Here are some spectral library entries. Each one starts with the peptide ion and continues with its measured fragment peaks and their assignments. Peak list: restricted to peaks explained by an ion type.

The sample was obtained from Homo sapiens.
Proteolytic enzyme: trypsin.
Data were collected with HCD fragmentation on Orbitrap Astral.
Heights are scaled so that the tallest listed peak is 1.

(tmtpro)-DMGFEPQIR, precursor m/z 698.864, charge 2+
BEGIN PEAKS
175.118/0.37 y1
339.203/0.14 int. PQI
420.241/0.23 b1
465.182/0.08 int. MGFE
496.289/0.22 y4-NH3
513.314/0.64 y4
608.310/0.20 b3
755.369/0.17 b4
856.419/0.12 a5
884.414/0.12 b5
977.482/1.00 y8
END PEAKS
Estimated probability: 98%